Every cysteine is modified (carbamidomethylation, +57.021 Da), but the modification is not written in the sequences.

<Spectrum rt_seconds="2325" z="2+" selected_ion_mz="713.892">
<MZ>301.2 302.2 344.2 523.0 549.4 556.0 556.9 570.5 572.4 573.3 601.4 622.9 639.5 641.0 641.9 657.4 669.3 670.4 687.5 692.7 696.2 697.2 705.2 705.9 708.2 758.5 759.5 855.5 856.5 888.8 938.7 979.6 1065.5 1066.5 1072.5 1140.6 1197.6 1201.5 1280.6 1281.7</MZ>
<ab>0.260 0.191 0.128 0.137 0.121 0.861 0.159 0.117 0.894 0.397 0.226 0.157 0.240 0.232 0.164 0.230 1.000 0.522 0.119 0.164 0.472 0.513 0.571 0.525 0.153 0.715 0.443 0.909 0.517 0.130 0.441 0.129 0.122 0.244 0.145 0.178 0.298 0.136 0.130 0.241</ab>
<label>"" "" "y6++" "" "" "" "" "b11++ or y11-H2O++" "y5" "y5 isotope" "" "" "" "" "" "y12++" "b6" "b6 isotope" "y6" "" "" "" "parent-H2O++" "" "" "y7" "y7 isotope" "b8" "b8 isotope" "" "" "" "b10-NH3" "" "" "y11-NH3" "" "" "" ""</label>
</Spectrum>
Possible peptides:
1. LRQGVDADINGLR (0.85)
2. something unlisted (0.15)
Mods: none
Calculated monoisotopic mass: 1425.7688 Da
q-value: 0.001
Protein's organism: Homo sapiens
Specificity: one end was not made by the enzyme

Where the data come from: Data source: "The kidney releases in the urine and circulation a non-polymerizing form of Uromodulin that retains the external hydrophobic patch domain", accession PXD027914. Sample: Homo sapiens. Proteins were cut into peptides with trypsin. MS/MS fragmentation: CID. The fragment scans are low resolution (about ±0.5 m/z).